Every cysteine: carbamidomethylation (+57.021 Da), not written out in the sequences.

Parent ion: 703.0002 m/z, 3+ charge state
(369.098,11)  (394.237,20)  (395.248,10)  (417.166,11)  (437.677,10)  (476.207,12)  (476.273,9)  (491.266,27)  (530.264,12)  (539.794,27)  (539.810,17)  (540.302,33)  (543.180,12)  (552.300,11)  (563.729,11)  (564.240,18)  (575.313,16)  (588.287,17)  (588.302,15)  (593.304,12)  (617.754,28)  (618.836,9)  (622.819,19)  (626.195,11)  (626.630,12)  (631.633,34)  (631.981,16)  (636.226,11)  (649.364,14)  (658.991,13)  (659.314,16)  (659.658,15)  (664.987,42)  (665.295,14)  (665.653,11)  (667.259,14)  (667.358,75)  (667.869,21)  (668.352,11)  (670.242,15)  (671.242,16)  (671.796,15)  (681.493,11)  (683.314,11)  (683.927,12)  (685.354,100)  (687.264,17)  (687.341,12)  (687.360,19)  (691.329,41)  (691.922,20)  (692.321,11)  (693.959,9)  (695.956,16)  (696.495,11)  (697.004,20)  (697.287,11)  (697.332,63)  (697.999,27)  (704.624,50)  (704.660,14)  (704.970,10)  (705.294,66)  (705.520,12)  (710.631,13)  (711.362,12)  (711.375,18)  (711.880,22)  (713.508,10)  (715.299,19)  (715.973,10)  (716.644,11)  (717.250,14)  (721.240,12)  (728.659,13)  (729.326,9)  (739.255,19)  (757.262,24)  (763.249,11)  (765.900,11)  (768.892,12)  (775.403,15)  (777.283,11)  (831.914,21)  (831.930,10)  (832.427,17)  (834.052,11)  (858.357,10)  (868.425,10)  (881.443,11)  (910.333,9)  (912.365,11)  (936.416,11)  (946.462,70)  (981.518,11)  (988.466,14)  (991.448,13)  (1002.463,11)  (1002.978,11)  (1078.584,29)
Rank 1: NTNN(+0.98)NQSPSAPPAKPPSTQR [very weak, 35%] or NTN(+0.98)NNQSPSAPPAKPPSTQR [very weak, 30%] or NTNNNQ(+0.98)SPSAPPAKPPSTQR [very weak, 20%] or NTNNN(+0.98)QSPSAPPAKPPSTQR [very weak, 5%]
Same sequence; the site is what is uncertain.
Neutral mass: 2105.979 Da
Peak labels (first sequence): 491.266 y4, 539.810 y10 2+, 575.313 y11 2+, 588.302 y5, 618.836 y12 2+, 664.987 y19 3+, 667.358 y13 2+, 670.242 b6-NH3, 685.354 y6, 687.264 b6, 697.004 p-H2O 3+, 697.332 p-NH3 3+, 757.262 b7-NH3, 765.900 y15-H2O 2+, 831.930 y16 2+, 832.427 y16 2+ 13C, 946.462 y18 2+, 988.466 y19-NH3 2+, 1078.584 y10

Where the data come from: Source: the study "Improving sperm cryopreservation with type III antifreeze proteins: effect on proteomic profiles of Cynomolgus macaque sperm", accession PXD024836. Sample conditions: organism: Macaca fascicularis; material: sperm. The peptides result from digestion with trypsin. Note that the instrument was timsTOF Pro.